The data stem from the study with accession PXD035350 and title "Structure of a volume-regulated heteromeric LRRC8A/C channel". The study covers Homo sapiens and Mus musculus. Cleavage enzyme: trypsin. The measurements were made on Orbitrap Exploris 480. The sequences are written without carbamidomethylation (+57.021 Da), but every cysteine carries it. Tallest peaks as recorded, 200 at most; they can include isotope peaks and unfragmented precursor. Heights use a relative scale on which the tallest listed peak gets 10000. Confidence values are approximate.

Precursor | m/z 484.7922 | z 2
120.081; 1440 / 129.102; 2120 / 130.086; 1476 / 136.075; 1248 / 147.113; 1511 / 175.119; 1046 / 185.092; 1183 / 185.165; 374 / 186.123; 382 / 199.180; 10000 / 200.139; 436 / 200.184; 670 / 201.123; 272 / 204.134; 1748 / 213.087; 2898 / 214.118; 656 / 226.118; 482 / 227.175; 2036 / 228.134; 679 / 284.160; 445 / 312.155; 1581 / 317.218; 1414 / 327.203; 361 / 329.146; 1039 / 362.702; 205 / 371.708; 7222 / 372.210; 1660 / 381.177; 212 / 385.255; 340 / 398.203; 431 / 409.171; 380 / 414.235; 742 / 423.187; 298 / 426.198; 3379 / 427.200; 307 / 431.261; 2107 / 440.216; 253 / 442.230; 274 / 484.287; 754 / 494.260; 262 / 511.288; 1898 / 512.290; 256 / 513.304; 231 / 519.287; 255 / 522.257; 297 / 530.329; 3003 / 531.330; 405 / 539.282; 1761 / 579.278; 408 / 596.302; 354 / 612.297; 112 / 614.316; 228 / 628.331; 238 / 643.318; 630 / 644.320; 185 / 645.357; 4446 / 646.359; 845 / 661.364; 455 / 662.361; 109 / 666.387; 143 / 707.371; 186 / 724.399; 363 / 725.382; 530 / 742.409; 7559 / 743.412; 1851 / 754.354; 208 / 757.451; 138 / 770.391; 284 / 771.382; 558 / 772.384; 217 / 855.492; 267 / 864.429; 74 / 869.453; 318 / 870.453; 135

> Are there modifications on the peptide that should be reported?
None.

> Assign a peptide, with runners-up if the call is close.
ILPDVNLGK - secure

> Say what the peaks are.
129.102 → y1-H2O
130.086 → y1-NH3
147.113 → y1
185.092 → PD-CO internal
186.123 → y2-H2O
199.180 → a2
200.139 → NL-CO internal
200.184 → a2 M+1
204.134 → y2
213.087 → PD internal
214.118 → VN internal
227.175 → b2
228.134 → NL internal
312.155 → PDV internal
317.218 → y3
327.203 → VNL internal
329.146 → DVN internal
362.702 → y7-H2O++
371.708 → y7++
372.210 → y7++ M+1
414.235 → y4-NH3
426.198 → PDVN internal
427.200 → PDVN internal M+1
431.261 → y4
442.230 → DVNL internal
513.304 → y5-NH3
530.329 → y5
531.330 → y5 M+1
539.282 → PDVNL internal
596.302 → PDVNLG internal
628.331 → y6-NH3
645.357 → y6
646.359 → y6 M+1
724.399 → y7-H2O
725.382 → y7-NH3
742.409 → y7
743.412 → y7 M+1
855.492 → y8

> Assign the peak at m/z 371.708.
What appears at m/z 371.708 is y7++, namely the last 7 residues (PDVNLGK), charge 2+.